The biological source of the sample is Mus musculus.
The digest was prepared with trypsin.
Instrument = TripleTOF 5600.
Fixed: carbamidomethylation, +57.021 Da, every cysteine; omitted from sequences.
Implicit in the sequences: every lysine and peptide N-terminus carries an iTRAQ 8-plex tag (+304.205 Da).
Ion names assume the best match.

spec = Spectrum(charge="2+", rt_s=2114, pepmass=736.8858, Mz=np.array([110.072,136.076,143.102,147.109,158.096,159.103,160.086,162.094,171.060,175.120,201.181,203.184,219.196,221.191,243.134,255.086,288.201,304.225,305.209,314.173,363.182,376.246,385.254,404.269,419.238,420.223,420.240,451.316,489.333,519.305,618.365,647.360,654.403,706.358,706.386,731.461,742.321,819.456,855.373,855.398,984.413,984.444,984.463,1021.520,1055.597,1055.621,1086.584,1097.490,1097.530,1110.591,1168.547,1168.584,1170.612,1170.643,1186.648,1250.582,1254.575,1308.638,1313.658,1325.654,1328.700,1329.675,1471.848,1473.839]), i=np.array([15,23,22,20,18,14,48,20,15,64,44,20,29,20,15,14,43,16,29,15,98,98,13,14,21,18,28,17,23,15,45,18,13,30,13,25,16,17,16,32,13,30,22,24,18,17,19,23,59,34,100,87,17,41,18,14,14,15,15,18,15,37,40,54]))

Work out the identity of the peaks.
175.12 is y1; 363.18 is y3; 742.32 is y6; 855.40 is y7; 984.44 is y8; 1097.53 is y9; 376.25 is b1; 489.33 is b2; 618.37 is b3; 731.46 is b4; 1110.59 is b7; 136.08 is Y immonium

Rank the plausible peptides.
{"AIEIYTDMGR": 0.99}

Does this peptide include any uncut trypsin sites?
Zero.

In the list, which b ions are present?
b1, b2, b3, b4 and b7.

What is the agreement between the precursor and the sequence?
With a calculated m/z of 736.8897, the error comes to -5.2 ppm.